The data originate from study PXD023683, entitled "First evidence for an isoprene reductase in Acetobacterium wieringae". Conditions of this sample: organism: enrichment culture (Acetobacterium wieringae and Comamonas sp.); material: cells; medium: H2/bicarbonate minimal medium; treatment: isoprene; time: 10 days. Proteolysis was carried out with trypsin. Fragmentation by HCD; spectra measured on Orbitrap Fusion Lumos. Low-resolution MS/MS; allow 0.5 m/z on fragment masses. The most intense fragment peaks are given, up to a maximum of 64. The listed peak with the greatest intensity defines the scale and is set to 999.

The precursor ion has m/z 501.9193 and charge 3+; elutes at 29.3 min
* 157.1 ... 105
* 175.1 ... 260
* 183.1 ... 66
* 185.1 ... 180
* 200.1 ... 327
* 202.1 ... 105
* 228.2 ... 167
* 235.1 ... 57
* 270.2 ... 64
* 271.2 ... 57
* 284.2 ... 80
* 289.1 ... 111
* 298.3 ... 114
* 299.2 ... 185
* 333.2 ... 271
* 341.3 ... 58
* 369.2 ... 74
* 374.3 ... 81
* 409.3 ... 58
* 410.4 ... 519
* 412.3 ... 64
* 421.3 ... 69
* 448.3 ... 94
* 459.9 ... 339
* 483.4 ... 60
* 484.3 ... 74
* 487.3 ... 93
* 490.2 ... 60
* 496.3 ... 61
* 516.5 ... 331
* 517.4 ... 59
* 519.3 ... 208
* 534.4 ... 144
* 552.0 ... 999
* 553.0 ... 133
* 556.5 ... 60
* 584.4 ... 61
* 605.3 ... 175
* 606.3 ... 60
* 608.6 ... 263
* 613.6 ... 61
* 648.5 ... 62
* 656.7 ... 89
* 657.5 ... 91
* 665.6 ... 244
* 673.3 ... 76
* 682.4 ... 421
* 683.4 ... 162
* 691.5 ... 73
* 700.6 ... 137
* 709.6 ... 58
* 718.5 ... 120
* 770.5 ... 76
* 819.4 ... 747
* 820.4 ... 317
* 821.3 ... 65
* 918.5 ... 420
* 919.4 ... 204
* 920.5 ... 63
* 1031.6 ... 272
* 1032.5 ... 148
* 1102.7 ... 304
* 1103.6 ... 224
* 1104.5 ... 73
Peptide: SSNIALVHYADGEK (confidence 99%)
Chemical formula: C65H102N18O23
Mass error: -0.3 ppm
Bonds covered: 10 of 13
Observed mass: 1502.736 Da
Assigned peaks:
* 157.1 ... 105 b2-H2O
* 175.1 ... 260 b2
* 183.1 ... 66 ?
* 185.1 ... 180 ?
* 200.1 ... 327 ?
* 202.1 ... 105 ?
* 228.2 ... 167 ?
* 235.1 ... 57 ?
* 270.2 ... 64 ?
* 271.2 ... 57 ?
* 284.2 ... 80 ?
* 289.1 ... 111 b3
* 298.3 ... 114 ?
* 299.2 ... 185 ?
* 333.2 ... 271 y3
* 341.3 ... 58 ?
* 369.2 ... 74 ?
* 374.3 ... 81 a4
* 409.3 ... 58 ?
* 410.4 ... 519 y7++
* 412.3 ... 64 ?
* 421.3 ... 69 ?
* 448.3 ... 94 y4
* 459.9 ... 339 y8++
* 483.4 ... 60 ?
* 484.3 ... 74 b9-H2O++
* 487.3 ... 93 ?
* 490.2 ... 60 ?
* 496.3 ... 61 ?
* 516.5 ... 331 y9++
* 517.4 ... 59 ?
* 519.3 ... 208 y5
* 534.4 ... 144 ?
* 552.0 ... 999 y10++
* 553.0 ... 133 ?
* 556.5 ... 60 ?
* 584.4 ... 61 ?
* 605.3 ... 175 ?
* 606.3 ... 60 ?
* 608.6 ... 263 y11++
* 613.6 ... 61 ?
* 648.5 ... 62 ?
* 656.7 ... 89 ?
* 657.5 ... 91 ?
* 665.6 ... 244 y12++
* 673.3 ... 76 ?
* 682.4 ... 421 y6
* 683.4 ... 162 y6 isotope
* 691.5 ... 73 ?
* 700.6 ... 137 ?
* 709.6 ... 58 ?
* 718.5 ... 120 ?
* 770.5 ... 76 ?
* 819.4 ... 747 y7
* 820.4 ... 317 y7 isotope
* 821.3 ... 65 ?
* 918.5 ... 420 y8
* 919.4 ... 204 y8 isotope
* 920.5 ... 63 ?
* 1031.6 ... 272 y9
* 1032.5 ... 148 y9 isotope
* 1102.7 ... 304 y10
* 1103.6 ... 224 y10 isotope
* 1104.5 ... 73 ?